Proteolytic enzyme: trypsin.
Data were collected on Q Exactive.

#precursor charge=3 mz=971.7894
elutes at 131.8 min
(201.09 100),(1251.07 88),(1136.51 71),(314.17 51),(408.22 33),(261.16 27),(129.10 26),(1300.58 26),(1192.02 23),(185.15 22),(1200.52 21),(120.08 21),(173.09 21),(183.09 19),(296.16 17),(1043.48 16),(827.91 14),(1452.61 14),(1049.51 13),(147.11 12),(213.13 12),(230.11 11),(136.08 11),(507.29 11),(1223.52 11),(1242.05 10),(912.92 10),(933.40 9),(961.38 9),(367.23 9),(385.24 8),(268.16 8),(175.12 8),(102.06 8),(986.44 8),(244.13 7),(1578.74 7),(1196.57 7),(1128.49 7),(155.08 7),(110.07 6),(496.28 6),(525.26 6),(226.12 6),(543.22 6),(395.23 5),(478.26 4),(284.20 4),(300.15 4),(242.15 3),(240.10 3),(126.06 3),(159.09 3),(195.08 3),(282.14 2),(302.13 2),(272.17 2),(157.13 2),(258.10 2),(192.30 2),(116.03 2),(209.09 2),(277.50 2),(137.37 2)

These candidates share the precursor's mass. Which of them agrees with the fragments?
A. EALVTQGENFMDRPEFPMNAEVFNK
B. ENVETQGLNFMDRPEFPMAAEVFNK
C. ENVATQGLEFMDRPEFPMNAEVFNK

A, EALVTQGENFMDRPEFPMNAEVFNK. Ion matches (b and y): 16 for A, 4 for B and 9 for C.

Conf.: 99%
Peaks accounted for: a(1) at 102.06; immonium F at 120.08; y(1)-18 at 129.10; y(1) at 147.11; a(2) at 173.09; b(2) at 201.09; internal-TQ at 230.11; y(2)-17 at 244.13; y(2) at 261.16; internal-AEV-18 at 282.14; internal-ALV at 284.20; b(3)-18 at 296.16; internal-AEV at 300.15; b(3) at 314.17; internal-ALVT at 385.24; b(4)-18 at 395.23; y(3) at 408.22; b(5)-18 at 496.28; y(4) at 507.29; y(9)^2+ at 525.26; internal-PMNAE at 543.22; y(15)^2+ at 912.92; y(16)^2+ at 986.44; y(17)^2+ at 1043.48; y(9) at 1049.51; y(19)^2+ at 1136.51; y(20)-17^2+ at 1192.02; y(10) at 1196.57; y(20)^2+ at 1200.52; y(21)-18^2+ at 1242.05; y(21)^2+ at 1251.07; y(22)^2+ at 1300.58